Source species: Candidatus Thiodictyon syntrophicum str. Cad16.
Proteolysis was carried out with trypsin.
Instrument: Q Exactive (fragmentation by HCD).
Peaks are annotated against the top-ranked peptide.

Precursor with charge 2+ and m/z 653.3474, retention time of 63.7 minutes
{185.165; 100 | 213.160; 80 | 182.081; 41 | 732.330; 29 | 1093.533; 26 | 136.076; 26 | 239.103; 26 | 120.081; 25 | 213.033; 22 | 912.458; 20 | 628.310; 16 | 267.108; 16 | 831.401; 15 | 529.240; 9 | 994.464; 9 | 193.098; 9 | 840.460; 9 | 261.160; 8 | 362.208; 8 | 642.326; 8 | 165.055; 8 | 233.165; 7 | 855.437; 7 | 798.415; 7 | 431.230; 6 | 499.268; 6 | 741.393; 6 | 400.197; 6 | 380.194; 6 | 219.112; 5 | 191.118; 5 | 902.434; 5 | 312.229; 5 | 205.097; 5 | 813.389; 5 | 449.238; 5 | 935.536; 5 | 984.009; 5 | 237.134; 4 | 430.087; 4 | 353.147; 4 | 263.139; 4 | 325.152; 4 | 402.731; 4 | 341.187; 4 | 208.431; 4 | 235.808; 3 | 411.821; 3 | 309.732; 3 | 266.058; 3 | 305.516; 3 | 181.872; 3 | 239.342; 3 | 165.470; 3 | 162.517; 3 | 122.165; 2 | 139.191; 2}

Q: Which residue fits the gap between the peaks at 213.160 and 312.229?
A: The gap is 99.069, which matches valine (V), residue mass 99.068.

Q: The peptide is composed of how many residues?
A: Number of residues: 12.

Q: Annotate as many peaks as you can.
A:
ion	m/z
y1	182.08
y2	239.10
y4	353.15
y7	732.33
y8	831.40
y9	994.46
y10	1093.53
b2	213.16
b3	312.23
b7	840.46
y8-H2O	813.39
b8-H2O	935.54
a2	185.17
VH internal	237.13
VY internal	263.14
HE internal	267.11
VVY internal	362.21
HEL internal	380.19
YVH internal	400.20
VYVH internal	499.27
YVHE internal	529.24
imm Y	136.08

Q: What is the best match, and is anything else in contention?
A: LVVYVHELGGGY 0.99

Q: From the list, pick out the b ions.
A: b2, b3 and b7.

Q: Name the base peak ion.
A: The ion at m/z 185.165 is a2, corresponding to the first 2 residues (LV), charge 1+, minus CO.

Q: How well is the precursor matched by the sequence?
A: A theoretical m/z of 653.3455 puts the error at +2.9 ppm.